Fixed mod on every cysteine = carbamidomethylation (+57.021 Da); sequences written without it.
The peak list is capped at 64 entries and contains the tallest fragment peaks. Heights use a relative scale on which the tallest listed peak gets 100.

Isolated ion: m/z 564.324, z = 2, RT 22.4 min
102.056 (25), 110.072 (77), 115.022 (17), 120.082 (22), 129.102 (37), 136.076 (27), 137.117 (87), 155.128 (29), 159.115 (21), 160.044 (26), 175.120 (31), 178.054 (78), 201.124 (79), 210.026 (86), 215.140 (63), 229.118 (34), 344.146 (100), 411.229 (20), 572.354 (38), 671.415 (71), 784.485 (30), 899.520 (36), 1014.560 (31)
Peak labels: {"155.128": "y1 +K[Label:13C(6)15N(2)]", "572.354": "y5", "671.415": "y6 +V", "899.520": "y8 +DI", "1014.560": "y9 +D", "229.118": "b2 +ID", "344.146": "b3 +D", "137.117": "y1-H2O", "201.124": "a2", "110.072": "immonium H"}
Top hit: IDDIVSGHK[Label:13C(6)15N(2)]K[Label:13C(6)15N(2)]
Match confidence: very strong, 99%
Molecular formula: C36[13C]12H82N10[15N]4O16 | Cleavages seen: 6 of 9 | From protein: T-complex protein 1 subunit gamma (CCT3, P49368) | Residues: 519-528 | Precursor neutral mass: 1126.633 Da | Order not shown by the fragments: S6-K9

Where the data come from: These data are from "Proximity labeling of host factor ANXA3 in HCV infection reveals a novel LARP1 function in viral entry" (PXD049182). Sample conditions: organism: Homo sapiens; hepatitis C virus; strain: Huh7.5; material: cell lysate streptavidin pull-down; extract: biotinylated proteins, streptavidin enrichment, in-gel trypsin digest. The sample was digested using trypsin. Instrument: Q Exactive, HCD.